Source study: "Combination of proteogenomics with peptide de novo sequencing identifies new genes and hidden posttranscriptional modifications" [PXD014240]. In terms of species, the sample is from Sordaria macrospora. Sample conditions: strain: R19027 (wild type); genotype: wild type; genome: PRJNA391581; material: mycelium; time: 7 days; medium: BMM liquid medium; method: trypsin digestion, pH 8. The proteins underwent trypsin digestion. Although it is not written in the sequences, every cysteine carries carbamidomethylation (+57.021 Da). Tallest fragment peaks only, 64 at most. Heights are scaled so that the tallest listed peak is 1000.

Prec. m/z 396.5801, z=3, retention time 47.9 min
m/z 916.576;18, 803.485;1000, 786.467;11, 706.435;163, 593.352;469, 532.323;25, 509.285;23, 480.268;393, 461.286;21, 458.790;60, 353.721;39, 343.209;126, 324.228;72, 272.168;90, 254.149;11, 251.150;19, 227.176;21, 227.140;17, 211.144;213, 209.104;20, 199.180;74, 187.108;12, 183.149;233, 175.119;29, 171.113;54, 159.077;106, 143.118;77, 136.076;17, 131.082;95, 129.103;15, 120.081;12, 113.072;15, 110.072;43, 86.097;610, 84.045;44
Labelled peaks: 86.097: imm. L/I; 110.072: imm. H; 131.082: a2; 143.118: internal GI-CO; 159.077: b2; 171.113: internal GI; 175.119: y1; 183.149: internal LP-CO; 199.180: internal IL-CO; 209.104: internal HA; 211.144: internal LP; 227.176: internal IL; 251.150: internal IH; 254.149: b3-H2O; 272.168: y2; 324.228: internal ILP; 343.209: y3; 353.721: y6^2; 458.790: b9^2; 461.286: internal PIIH; 480.268: y4; 532.323: internal PIIHA; 593.352: y5; 706.435: y6; 786.467: y7-NH3; 803.485: y7
ID: TGILPIIHAPR
Certainty: 0.99
Other possibilities: none close
PTMs: none; Chemical formula: C55H94N16O13; Precursor mass error: -0.1 ppm; Bond coverage: 8 of 10; Protein match: USP domain-containing protein (SMACR_06496, A0A8S8ZJD6); Position in protein: 908-918; Order taken from the database: T1-G2